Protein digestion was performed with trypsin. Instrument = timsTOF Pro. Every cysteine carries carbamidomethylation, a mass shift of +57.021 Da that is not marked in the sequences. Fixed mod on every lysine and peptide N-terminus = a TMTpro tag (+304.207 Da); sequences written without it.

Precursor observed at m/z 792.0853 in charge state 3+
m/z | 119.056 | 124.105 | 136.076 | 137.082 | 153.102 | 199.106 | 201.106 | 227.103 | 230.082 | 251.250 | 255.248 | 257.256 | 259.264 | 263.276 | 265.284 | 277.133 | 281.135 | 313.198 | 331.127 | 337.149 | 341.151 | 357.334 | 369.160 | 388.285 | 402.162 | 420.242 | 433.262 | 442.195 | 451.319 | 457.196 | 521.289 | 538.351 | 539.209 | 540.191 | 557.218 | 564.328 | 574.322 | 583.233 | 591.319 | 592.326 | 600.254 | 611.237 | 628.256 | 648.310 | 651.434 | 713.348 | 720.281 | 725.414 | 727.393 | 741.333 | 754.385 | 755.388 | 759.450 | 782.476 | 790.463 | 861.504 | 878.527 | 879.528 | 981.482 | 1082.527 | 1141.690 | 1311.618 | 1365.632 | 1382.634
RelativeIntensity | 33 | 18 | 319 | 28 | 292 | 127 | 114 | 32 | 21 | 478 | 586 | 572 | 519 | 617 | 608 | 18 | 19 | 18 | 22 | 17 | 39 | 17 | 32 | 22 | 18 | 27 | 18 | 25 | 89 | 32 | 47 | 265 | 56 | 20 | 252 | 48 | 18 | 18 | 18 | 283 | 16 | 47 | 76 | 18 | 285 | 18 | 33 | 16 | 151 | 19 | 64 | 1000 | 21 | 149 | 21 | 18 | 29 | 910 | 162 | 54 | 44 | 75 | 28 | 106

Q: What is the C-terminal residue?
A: That is lysine (K).

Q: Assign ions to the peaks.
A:
451.32 y1 +K
538.35 y2 +S
651.43 y3 +I
782.48 y4 +M
879.53 y5 +P
420.24 b1 +D
521.29 b2 +T
592.33 b3 +A
755.39 b4 +Y
981.48 b6 +PE
1082.53 b7 +T
1382.63 b10 +NDA
564.33 a3
727.39 a4
199.11 int PE-CO
227.10 int PE
331.13 int TND
402.16 int TNDA
442.20 int PETN
557.22 int PETND
628.26 int PETNDA
136.08 immonium Y

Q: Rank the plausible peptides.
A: DTAYPETNDAIPMISK (99%)

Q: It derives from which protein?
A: Structural maintenance of chromosomes protein (Smc3, A0A9J7FPC2), residues 597 to 612; number of other genes with the same peptide: 1.